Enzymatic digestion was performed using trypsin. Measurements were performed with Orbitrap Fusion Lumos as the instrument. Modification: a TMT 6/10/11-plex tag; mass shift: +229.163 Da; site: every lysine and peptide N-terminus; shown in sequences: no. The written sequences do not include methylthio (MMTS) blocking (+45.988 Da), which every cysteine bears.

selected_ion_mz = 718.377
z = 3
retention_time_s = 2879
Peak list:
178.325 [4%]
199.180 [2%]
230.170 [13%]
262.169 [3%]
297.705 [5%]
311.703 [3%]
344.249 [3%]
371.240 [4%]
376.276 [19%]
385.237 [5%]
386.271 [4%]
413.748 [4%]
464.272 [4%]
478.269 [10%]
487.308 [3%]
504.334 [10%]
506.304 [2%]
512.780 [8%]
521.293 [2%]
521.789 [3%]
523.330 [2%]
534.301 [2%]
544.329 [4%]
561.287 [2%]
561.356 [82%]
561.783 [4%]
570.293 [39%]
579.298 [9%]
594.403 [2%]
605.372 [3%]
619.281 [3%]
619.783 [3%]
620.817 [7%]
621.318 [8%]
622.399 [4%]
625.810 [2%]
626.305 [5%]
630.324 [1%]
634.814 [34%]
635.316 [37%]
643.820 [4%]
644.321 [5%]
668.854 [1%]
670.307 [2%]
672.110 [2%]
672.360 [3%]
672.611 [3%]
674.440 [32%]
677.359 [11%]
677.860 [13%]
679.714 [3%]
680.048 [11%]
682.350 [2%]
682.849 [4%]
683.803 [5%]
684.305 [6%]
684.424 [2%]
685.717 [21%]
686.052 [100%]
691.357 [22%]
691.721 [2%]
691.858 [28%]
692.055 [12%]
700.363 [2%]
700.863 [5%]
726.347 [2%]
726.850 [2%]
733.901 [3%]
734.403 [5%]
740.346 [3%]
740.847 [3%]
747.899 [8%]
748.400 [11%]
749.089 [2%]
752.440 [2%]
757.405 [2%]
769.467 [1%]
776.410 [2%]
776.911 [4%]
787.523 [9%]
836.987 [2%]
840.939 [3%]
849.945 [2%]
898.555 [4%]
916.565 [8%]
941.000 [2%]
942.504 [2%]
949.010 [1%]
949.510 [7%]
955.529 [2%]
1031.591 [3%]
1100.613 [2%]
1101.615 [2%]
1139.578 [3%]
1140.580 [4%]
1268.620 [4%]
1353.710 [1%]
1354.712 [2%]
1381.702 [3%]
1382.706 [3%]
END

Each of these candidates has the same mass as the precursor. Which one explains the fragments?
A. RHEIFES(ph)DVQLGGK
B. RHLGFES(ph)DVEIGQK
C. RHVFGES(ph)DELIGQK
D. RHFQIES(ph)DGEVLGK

C

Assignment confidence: 0.99
What each peak is:
  230.170 tag ion
  262.169 b2(2+)
  311.703 b3(2+)
  376.276 y1
  385.237 b4(2+)
  386.271 b1
  413.748 b5(2+)
  478.269 b6(2+)
  487.308 y2-17
  504.334 y2
  506.304 b2-17
  512.780 b7-98(2+)
  523.330 b2
  544.329 y3-17
  561.356 y3
  570.293 b8-98(2+)
  594.403 a3
  605.372 b3-17
  619.281 b8(2+)
  619.783 b8(2+) 13C
  622.399 b3
  634.814 b9-98(2+)
  635.316 b9-98(2+) 13C
  674.440 y4
  683.803 b9(2+)
  684.305 b9(2+) 13C
  685.717 precursor-98(3+)
  691.357 b10-98(2+)
  691.858 b10-98(2+) 13C
  740.346 b10(2+)
  740.847 b10(2+) 13C
  747.899 b11-98(2+)
  748.400 b11-98(2+) 13C
  752.440 b4-17
  769.467 b4
  776.410 b12-98(2+)
  787.523 y5
  898.555 y6-18
  916.565 y6
  955.529 b6
  1031.591 y7
  1100.613 y8-98
  1101.615 y8-98 13C
  1139.578 b8-98
  1140.580 b8-98 13C
  1268.620 b9-98
  1381.702 b10-98
  1382.706 b10-98 13C